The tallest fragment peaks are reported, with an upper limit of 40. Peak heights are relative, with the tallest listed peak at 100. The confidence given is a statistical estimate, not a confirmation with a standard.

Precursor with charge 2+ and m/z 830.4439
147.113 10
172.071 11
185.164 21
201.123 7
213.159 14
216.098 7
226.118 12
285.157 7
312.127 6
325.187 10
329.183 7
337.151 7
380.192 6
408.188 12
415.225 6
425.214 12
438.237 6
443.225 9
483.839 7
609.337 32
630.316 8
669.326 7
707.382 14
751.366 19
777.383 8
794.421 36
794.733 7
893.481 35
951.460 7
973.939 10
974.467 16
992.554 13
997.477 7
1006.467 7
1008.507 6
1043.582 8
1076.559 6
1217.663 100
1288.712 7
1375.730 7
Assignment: GNLSAPQVVSASFAGVR (prob. 99%)
Formula: C72H118N22O23
Precursor mass error: -0.5 ppm
Explained intensity: 61%
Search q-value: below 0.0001
Measured neutral mass: 1658.873 Da
Order not fixed by the main ion series: G1-N2, P6-Q7, A11-R17
Fragment assignments:
147.113 10 ?
172.071 11 b2+
185.164 21 ?
201.123 7 int. LS
213.159 14 ?
216.098 7 ?
226.118 12 int. PQ
285.157 7 b3+
312.127 6 ?
325.187 10 int. PQV
329.183 7 ?
337.151 7 ?
380.192 6 ?
408.188 12 ?
415.225 6 ?
425.214 12 b5-H2O+
438.237 6 y9-H2O++
443.225 9 b5+
483.839 7 ?
609.337 32 y12++
630.316 8 ?
669.326 7 ?
707.382 14 y7+
751.366 19 ?
777.383 8 y8-NH3+
794.421 36 y8+
794.733 7 ?
893.481 35 y9+
951.460 7 ?
973.939 10 ?
974.467 16 ?
992.554 13 y10+
997.477 7 ?
1006.467 7 ?
1008.507 6 ?
1043.582 8 ?
1076.559 6 ?
1217.663 100 y12+
1288.712 7 y13+
1375.730 7 y14+

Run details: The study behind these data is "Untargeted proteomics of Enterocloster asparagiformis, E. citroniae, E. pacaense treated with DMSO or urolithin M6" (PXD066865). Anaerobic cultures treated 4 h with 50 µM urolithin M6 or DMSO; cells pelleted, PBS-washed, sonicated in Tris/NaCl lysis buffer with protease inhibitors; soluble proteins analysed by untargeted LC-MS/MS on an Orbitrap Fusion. Sample conditions: material: cell lysate; treatment: vehicle (DMSO); time: 4 h. The proteins underwent trypsin digestion. MS used: Orbitrap Fusion.